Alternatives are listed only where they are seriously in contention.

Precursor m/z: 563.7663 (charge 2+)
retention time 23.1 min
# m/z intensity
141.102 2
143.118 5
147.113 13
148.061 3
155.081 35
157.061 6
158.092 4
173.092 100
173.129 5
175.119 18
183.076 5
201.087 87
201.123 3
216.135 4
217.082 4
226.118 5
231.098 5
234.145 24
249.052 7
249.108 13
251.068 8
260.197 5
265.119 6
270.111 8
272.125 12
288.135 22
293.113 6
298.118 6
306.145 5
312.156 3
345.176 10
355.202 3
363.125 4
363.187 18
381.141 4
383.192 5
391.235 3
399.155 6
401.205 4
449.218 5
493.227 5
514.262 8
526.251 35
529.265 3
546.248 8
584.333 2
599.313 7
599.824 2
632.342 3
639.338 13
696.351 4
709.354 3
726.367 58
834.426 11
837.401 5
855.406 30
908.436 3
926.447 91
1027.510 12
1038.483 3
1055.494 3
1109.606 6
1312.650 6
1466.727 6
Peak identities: 173.092 a2, 926.447 y8, 201.087 b2, 726.367 y6, 526.251 y4, 855.406 y7, 234.145 y2, 363.187 y3, 147.113 y1, 639.338 y5, 272.125 b3, 345.176 y3-H2O, 265.119 internal-YQ(deam)-CO, 293.113 internal-YQ(deam), 173.129 internal-SL-CO, 183.076 b2-H2O, 837.401 y7-H2O, 493.227 internal-ESLY, 401.205 internal-AESL, 216.135 y2-H2O, 217.082 internal-ES, 908.436 y8-H2O, 201.123 internal-SL, 1055.494 y9
Candidate sequences:
- AEAESLYQ(deam)SK [high]
Modified residues: deamidation on Q8; Elemental formula: C48H75N11O20; Error: -0.8 ppm; Explained intensity: 66%; Protein's organism: Homo sapiens; Precursor neutral mass: 1125.518 Da

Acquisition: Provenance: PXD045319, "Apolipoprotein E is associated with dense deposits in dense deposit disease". Sample origin: Homo sapiens. Sample conditions: material: laser-microdissected glomeruli (FFPE kidney biopsy); clinical group: C3 glomerulonephritis. The proteins were cleaved with trypsin.